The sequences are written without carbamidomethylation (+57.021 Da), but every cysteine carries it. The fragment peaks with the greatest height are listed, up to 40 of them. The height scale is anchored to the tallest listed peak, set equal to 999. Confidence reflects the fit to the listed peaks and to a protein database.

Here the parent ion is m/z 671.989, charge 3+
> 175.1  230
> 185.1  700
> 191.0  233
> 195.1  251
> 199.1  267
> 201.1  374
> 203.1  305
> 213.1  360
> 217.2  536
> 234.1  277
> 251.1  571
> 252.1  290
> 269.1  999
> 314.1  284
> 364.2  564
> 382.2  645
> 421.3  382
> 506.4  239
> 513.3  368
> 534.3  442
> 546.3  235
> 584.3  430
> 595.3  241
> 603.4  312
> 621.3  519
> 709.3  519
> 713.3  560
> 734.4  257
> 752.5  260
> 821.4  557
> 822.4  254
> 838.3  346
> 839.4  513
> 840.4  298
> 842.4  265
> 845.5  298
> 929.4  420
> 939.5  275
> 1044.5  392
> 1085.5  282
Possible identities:
- LIHGLSMSMDSEEAMINK[Label:13C(6)15N(2)] (99%)
Intensity explained: 63%; Bonds covered: 14 of 17; Taxon: Homo sapiens; Order not shown by the fragments: L1-H3, N17-K18
Ion assignments: 199.1 a2, 251.1 y2-H2O, 269.1 y2, 364.2 b3, 382.2 y3, 421.3 b4, 506.4 a5, 513.3 y4, 534.3 b5, 584.3 y5, 603.4 b6-H2O, 621.3 b6, 713.3 y6, 734.4 b7-H2O, 752.5 b7, 821.4 b8-H2O, 822.4 b8-H2O iso1, 839.4 b8, 840.4 b8 iso1, 842.4 y7, 929.4 y8, 1044.5 y9, 1085.5 b10

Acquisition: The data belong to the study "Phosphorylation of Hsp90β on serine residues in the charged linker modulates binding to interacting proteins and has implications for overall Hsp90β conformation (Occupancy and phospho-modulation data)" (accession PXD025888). Sample: Homo sapiens. Instrument for these spectra: Orbitrap Fusion. Fragments were measured at unit resolution, so match them within 0.5 m/z.